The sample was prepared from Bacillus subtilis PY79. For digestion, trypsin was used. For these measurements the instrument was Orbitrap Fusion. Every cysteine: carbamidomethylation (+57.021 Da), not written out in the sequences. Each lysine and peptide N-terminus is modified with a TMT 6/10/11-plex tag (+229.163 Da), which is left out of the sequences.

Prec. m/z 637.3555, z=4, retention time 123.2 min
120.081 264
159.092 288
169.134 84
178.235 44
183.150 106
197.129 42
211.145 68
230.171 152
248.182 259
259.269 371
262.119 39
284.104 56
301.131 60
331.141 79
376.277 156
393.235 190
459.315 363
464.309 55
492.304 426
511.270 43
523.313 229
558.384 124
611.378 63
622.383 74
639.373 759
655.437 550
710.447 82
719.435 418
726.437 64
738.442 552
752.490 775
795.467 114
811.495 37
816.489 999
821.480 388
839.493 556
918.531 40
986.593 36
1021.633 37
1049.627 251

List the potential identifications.
YVFVTPLWNFSFPPVM[Oxidation]K
Reliability: 0.99

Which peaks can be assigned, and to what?
120.081: imm F; 159.092: imm W; 169.134: internal PV-CO; 183.150: internal PL-CO; 197.129: internal PV; 211.145: internal PL; 230.171: tag ion; 262.119: internal NF; 301.131: internal WN; 376.277: y1; 393.235: b1; 459.315: y2-CH4SO; 464.309: a2; 492.304: b2; 511.270: internal PLWN; 523.313: y2; 558.384: y3-CH4SO; 611.378: a3; 622.383: y3; 639.373: b3; 655.437: y4-CH4SO; 710.447: a4; 719.435: y4; 738.442: b4; 752.490: y5-CH4SO; 811.495: a5; 816.489: y5; 821.480: b5-H2O; 839.493: b5; 918.531: b6-H2O; 986.593: y7-CH4SO; 1021.633: a7; 1049.627: b7